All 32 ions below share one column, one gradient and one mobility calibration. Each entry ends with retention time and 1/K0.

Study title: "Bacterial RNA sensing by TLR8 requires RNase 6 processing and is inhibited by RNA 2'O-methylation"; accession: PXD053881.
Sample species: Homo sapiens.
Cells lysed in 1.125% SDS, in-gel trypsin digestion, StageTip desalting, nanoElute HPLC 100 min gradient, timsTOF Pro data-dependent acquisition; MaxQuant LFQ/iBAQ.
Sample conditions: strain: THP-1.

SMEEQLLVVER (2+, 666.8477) RT 58.6 min; 1/K0 = 0.951
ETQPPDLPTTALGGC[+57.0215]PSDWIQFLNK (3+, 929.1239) RT 90.0 min; 1/K0 = 1.002
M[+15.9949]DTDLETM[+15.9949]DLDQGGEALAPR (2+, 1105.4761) RT 56.8 min; 1/K0 = 1.179
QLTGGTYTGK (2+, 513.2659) RT 10.3 min; 1/K0 = 0.833
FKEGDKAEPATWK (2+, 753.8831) RT 14.1 min; 1/K0 = 0.995
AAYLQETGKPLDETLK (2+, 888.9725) RT 44.8 min; 1/K0 = 1.116
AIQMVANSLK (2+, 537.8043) RT 36.2 min; 1/K0 = 0.893
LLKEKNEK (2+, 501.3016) RT 10.2 min; 1/K0 = 0.863
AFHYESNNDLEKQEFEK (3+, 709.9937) RT 33.9 min; 1/K0 = 0.928
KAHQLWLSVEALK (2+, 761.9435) RT 53.1 min; 1/K0 = 1.056
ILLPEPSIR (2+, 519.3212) RT 59.2 min; 1/K0 = 0.855
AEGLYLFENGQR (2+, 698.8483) RT 60.4 min; 1/K0 = 0.976
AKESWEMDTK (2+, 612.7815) RT 13.9 min; 1/K0 = 0.907
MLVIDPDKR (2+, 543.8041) RT 28.5 min; 1/K0 = 0.902
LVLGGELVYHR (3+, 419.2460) RT 49.7 min; 1/K0 = 0.773
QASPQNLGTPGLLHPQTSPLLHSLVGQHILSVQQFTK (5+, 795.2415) RT 83.1 min; 1/K0 = 1.009
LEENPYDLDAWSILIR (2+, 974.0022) RT 90.3 min; 1/K0 = 1.141
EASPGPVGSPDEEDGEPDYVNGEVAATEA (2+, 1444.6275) RT 65.0 min; 1/K0 = 1.341
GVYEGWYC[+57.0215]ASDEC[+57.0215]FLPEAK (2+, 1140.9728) RT 77.4 min; 1/K0 = 1.226
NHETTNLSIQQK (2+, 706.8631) RT 10.8 min; 1/K0 = 0.965
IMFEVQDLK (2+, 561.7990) RT 64.0 min; 1/K0 = 0.872
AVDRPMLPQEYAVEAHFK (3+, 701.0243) RT 57.2 min; 1/K0 = 0.941
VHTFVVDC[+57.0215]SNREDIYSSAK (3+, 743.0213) RT 36.9 min; 1/K0 = 0.902
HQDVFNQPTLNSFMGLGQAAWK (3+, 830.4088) RT 84.0 min; 1/K0 = 0.944
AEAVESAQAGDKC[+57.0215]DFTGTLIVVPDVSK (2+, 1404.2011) RT 70.9 min; 1/K0 = 1.476
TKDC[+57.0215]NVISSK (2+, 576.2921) RT 7.4 min; 1/K0 = 0.897
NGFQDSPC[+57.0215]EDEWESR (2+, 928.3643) RT 42.8 min; 1/K0 = 1.084
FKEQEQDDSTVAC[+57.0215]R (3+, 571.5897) RT 10.0 min; 1/K0 = 0.822
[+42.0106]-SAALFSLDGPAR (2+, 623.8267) RT 80.7 min; 1/K0 = 0.942
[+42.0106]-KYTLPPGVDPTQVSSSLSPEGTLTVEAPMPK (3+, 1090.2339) RT 83.5 min; 1/K0 = 1.075
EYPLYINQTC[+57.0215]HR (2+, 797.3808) RT 34.7 min; 1/K0 = 1.068
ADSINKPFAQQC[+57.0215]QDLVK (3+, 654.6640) RT 40.7 min; 1/K0 = 0.859